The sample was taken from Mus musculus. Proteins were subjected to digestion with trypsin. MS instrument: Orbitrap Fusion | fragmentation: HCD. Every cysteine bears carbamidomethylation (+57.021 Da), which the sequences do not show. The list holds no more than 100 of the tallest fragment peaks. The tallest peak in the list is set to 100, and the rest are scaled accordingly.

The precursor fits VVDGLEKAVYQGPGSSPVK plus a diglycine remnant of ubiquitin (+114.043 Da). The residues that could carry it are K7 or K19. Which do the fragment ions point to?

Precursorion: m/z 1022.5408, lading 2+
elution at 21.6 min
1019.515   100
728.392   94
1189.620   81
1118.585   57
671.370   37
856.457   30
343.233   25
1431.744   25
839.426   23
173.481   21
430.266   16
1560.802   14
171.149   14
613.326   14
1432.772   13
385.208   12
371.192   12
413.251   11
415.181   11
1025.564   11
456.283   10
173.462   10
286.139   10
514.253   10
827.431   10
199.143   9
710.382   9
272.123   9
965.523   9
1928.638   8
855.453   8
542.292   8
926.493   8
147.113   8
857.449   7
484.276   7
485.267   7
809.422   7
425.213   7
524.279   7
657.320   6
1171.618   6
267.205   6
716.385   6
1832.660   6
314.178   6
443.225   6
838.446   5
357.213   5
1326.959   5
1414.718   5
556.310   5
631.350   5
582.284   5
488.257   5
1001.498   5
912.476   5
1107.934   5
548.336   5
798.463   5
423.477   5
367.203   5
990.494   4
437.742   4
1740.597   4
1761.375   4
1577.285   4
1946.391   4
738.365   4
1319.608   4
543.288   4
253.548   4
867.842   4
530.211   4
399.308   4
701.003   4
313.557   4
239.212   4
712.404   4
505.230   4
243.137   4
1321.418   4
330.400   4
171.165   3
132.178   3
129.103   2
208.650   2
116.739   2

Take y8 at 728.392, y10 at 1019.515 and y12 at 1189.620: this evidence fits K7 and not K19. VVDGLEK[GG]AVYQGPGSSPVK, modified at K7.

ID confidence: 99%
Labelled peaks:
mz,ion
147.113,y1
343.233,y3
430.266,y4
671.370,y7
728.392,y8
856.457,y9
1019.515,y10
1118.585,y11
1189.620,y12
716.385,y13++
1560.802,y14
199.143,b2
371.192,b4
484.276,b5
855.453,b7
926.493,b8
1025.564,b9
129.103,y1-H2O
556.310,y6-H2O
710.382,y8-H2O
839.426,y9-NH3
1001.498,y10-H2O
1414.718,y13-NH3
857.449,y16-NH3++
171.149,a2
456.283,a5
272.123,int. VDG
286.139,int. DGL
385.208,int. VDGL
413.251,int. K[GG]AV
415.181,int. DGLE
425.213,int. EK[GG]A-H2O
443.225,int. EK[GG]A
542.292,int. GLEK[GG]